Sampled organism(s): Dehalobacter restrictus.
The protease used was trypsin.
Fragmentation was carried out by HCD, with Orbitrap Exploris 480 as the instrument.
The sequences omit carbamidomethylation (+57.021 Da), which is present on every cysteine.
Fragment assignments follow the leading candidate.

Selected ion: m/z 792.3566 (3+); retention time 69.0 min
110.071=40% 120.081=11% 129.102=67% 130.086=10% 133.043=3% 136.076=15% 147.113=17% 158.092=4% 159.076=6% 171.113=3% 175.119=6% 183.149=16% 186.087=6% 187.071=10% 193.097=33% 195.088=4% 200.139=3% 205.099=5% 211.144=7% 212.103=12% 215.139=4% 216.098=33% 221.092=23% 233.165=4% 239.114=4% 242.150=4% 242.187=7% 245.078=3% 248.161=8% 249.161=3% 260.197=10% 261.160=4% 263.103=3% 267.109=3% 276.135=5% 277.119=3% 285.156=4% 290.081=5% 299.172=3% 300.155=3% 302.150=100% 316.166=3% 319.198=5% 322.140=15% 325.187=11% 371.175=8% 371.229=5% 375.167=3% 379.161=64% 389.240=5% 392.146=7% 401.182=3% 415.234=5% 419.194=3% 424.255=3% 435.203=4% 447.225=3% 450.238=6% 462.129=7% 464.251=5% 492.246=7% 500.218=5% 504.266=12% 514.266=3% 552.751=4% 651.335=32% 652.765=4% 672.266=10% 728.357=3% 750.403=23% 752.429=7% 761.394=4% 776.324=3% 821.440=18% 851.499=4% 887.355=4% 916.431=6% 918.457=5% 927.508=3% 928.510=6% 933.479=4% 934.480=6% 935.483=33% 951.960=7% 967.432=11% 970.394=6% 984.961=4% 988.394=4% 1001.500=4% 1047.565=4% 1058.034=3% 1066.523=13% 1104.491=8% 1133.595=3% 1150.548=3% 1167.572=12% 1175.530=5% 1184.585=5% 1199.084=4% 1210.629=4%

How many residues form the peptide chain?
Peptide length = 21 residues.

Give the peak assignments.
147.113 y1 +K, 260.197 y2 +L, 389.240 y3 +E, 504.266 y4 +D, 651.335 y5 +F, 750.403 y6 +V, 821.440 y7 +A, 935.483 y8 +N, 1066.523 y9 +M, 1167.572 y10 +T, 221.092 b2 +GY, 322.140 b3 +T, 419.194 b4 +P, 129.102 y1-H2O, 130.086 y1-NH3, 242.187 y2-H2O, 371.229 y3-H2O, 918.457 y8-NH3, 1150.548 y10-NH3, 401.182 b4-H2O, 514.266 b5-H2O, 193.097 a2, 285.156 NAV internal, 371.175 PIC internal, 392.146 FDE internal, 462.129 CEGD internal, 500.218 PICE internal, 672.266 PICEGD internal, 120.081 imm F, 133.043 imm C(cam), 136.076 imm Y

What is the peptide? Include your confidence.
GYTPICEGDSQTMNAVFDELK [almost certain, 99%]
Probable co-eluting peptide: DALKPNLVQTLEHTPAFIHGGPFANIAHGCNSVMATK [z=5] - 187.071 b2, 248.161 y2, 300.155 b3, 319.198 y3, 450.238 y4, 752.429 b7, 851.499 b8, 967.432 y9, 1104.491 y10, 1175.530 y11